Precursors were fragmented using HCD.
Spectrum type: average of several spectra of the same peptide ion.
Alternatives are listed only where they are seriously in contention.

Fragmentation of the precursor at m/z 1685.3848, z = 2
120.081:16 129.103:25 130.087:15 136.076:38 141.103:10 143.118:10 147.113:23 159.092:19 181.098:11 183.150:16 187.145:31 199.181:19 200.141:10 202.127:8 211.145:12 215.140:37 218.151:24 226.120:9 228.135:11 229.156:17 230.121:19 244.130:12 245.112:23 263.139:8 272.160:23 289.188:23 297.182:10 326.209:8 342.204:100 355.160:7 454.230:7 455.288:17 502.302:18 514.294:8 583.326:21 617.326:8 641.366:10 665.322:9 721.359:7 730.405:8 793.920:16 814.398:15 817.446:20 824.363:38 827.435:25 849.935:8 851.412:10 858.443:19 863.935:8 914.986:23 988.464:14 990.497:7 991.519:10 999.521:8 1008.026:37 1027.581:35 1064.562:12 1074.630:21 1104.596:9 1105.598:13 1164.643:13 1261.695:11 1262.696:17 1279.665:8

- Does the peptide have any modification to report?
  Yes. Reportable: oxidation on M1.

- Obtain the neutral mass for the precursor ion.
  It is 3368.755 Da, since (m/z − 1.00728) × 2 gives that value.

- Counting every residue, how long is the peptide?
  The peptide has 30 residues.

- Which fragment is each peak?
  129.103: y1-H2O
130.087: y1-NH3
147.113: y1
159.092: immonium W
200.141: y2-H2O
218.151: y2
272.160: y3-NH3
289.188: y3
342.204: int DLL
455.288: int DLLI
502.302: y5
617.326: y6
730.405: y7
793.920: y15(2+)
817.446: y8
849.935: y16-NH3(2+)
858.443: y16(2+)
914.986: y17(2+)
999.521: y18-NH3(2+)
1008.026: y18(2+)
1027.581: y10
1064.562: y19(2+)
1164.643: y11
1279.665: y12

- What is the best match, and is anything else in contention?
  M[Oxidation]DQAGIIRDLLIWLEGHLDHPLSLDNVAAK (0.95)